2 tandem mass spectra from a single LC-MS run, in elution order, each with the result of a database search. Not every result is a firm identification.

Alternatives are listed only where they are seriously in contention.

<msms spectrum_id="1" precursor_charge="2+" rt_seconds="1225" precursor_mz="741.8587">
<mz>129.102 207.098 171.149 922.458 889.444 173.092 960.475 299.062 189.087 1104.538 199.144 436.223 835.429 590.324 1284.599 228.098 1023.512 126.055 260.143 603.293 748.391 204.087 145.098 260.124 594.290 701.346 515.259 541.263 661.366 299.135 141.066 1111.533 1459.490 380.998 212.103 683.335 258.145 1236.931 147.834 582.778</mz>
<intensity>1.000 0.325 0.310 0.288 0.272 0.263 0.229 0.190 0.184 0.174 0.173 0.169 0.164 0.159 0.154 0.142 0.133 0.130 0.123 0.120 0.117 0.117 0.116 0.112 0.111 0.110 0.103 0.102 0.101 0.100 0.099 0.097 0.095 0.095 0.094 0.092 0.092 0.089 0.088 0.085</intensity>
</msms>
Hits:
* KMPASTTTAASGTATS (90%)
PTMs: none
From protein: Eukaryotic translation initiation factor 3 subunit L (EIF3L, A0A671XP63)
Observed mass: 1481.703 Da
Peak assignments: y2 +TS = 207.10, b2 +KM = 260.14, b5 +PAS = 515.26, b9 = 889.44, b10 +A = 960.48, b12 +SG = 1104.54, b13++ +T = 603.29, y2-H2O = 189.09, y3-H2O = 260.12, b9-H2O++ = 436.22, b13-H2O++ = 594.29

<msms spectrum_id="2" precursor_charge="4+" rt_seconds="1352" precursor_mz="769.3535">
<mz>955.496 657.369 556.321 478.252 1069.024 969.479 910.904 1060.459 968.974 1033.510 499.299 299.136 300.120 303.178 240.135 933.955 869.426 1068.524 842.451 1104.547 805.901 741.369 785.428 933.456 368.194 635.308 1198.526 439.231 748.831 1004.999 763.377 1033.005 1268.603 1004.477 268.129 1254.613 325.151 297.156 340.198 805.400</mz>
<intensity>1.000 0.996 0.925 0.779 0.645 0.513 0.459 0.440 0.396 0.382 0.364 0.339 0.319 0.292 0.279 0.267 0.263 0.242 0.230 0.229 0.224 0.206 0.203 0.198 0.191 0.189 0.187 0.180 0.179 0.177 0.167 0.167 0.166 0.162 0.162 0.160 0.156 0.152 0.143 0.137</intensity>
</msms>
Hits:
* GP(ox)PGPP(ox)GPP(ox)GSQGHTGHAGEP(ox)GEP(ox)GQTGPVGAR (15%)
* GPP(ox)GPP(ox)GP(ox)PGSQGHTGHAGEP(ox)GEP(ox)GQTGPVGAR (15%)
Observed mass: 3073.385 Da
Peak assignments (top candidate): y3 +GAR = 303.18, y5 +PV = 499.30, y6 +G = 556.32, y7 +T = 657.37, y8 +Q = 785.43, y9 +G = 842.45, y10 +P(ox) = 955.50, y10++ = 478.25, y13 +P(ox)GE = 1254.61, b3 +GP(ox)P = 268.13, b4 +G = 325.15, b20++ = 910.90, b23++ +P(ox)GE = 1060.46, a3 = 240.14, a4 = 297.16, int. P(ox)GQ = 299.14, int. GEP(ox) = 300.12

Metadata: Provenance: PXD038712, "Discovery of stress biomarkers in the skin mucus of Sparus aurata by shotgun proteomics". The sample under study is from Sparus aurata. Sample details: material: skin mucus; treatment: hypoxia. Cleavage enzyme: trypsin. Acquired on Q Exactive.